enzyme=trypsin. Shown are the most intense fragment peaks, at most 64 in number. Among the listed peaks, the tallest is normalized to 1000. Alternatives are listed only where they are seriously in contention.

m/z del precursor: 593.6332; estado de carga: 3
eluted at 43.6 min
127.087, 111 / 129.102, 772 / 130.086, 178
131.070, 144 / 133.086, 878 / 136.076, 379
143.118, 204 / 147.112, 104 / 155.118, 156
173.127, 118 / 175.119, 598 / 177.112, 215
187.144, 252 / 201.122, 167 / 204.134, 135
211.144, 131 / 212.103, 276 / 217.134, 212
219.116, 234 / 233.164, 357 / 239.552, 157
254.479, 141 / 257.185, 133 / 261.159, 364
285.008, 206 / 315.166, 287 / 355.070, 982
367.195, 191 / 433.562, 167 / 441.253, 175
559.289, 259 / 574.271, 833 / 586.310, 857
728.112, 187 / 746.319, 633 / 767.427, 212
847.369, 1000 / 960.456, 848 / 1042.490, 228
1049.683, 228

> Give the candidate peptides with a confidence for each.
FPNSLFIITGDHFDR
Conf.: near certain
Close rivals: none

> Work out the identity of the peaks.
y1 at 175.119, y4 at 574.271, y6 at 746.319, y7 at 847.369, y8 at 960.456, b5 at 559.289, a2 at 217.134, internal NSL at 315.166